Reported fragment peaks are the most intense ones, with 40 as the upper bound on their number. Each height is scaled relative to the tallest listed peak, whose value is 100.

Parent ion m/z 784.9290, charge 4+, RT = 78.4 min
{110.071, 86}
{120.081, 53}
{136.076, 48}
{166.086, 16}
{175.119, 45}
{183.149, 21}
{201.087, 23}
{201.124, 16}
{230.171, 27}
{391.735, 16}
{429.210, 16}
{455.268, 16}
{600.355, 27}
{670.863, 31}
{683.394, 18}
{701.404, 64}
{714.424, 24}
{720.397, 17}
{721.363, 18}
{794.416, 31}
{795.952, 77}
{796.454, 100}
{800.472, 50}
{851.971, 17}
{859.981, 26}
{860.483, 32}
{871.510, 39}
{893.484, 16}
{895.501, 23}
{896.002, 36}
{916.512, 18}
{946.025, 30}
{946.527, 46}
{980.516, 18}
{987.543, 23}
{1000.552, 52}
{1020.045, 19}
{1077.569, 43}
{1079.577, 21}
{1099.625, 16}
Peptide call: [+229.1629]-ALGETVAEVM[+15.9949]TAQPLTIAADRPLPEAAR
ID confidence: fairly confident
Modifications: a TMT 6/10/11-plex tag on the N-terminus and oxidation on M10 | Chemical formula: C133[13C]4H231N36[15N]O44S | Bonds covered: 12 of 27 | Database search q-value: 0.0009 | Observed mass: 3135.687 Da | Residues the ladder does not order: A1-E4, P14-D20, R21-A27
Matched peaks:
175.12  y1
201.09  int. AE
201.12  int. TV
230.17  whole tag
429.21  y4-NH3
455.27  y8^2
600.36  b4
683.39  b5-H2O
701.40  b5
795.95  y15^2
796.45  y15^2 isotope
800.47  b6
859.98  y16^2
860.48  y16^2 isotope
871.51  b7
895.50  y17^2
896.00  y17^2 isotope
946.03  y18^2
946.53  y18^2 isotope
1000.55  b8
1099.63  b9

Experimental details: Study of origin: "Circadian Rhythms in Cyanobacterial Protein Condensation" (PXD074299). The sample under study is from Synechococcus elongatus PCC 7942 = FACHB-805. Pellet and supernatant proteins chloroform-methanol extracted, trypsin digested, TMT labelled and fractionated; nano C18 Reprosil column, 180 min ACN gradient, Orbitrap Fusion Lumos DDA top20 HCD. Conditions of this sample: strain: PCC 7942; time: dawn; extract: insoluble pellet fraction. Digestion: trypsin. Instrument: Orbitrap Fusion Lumos, HCD.